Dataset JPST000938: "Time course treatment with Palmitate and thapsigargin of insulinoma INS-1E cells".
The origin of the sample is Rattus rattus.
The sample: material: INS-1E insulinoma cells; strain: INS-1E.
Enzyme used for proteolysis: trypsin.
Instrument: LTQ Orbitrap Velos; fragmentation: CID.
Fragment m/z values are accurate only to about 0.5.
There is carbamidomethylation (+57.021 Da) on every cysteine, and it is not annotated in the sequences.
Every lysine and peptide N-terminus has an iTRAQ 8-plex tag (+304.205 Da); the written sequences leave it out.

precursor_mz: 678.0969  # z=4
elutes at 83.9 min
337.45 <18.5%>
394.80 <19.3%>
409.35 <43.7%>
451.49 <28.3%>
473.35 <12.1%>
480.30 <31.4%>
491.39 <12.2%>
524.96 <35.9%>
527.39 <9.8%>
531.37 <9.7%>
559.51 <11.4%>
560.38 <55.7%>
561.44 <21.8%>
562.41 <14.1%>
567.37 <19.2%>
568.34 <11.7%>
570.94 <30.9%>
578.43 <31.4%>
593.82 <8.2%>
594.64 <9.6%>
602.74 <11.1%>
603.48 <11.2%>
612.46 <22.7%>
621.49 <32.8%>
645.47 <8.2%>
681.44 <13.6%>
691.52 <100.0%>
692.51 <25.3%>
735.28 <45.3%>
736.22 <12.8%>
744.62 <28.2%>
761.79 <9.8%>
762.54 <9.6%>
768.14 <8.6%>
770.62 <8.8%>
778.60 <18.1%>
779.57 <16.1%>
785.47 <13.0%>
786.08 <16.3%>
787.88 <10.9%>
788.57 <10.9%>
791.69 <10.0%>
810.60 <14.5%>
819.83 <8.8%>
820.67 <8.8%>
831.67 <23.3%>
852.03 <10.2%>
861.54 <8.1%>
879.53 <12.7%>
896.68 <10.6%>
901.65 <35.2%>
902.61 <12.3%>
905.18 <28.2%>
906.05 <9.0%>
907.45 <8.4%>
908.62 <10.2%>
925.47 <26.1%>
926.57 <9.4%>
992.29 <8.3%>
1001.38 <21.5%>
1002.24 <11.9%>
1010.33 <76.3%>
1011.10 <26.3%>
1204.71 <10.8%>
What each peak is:
b4: 691.52
y18^2: 1010.33
b3-H2O: 560.38
b11^2: 735.28
y3: 409.35
b7^2: 524.96
b6: 901.65
y11^2: 621.49
y4: 480.30
b3: 578.43
y10^2: 570.94
y13^2: 744.62
y16^2: 905.18
y8: 925.47
b4 isotope: 692.51
y15^2: 831.67
b3-H2O isotope: 561.44
y5: 567.37
y6: 681.44
b12^2: 785.47
b6 isotope: 902.61
b2: 491.39
b2-H2O: 473.35
y14^2: 787.88
b5: 788.57
y9^2: 527.39
y8 isotope: 926.57
y8-H2O: 907.45
Top hit: SVSLPIFSSFVTSQDENSASFR
Posterior probability: 0.99
PTMs: only the fixed ones
Calculated monoisotopic mass: 2708.3600 Da
Precursor mass error: -0.6 ppm
Matched intensity: 63%
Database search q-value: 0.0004
Residues the ladder does not order: S1-V2, F10-V11, D15-E16, S20-R22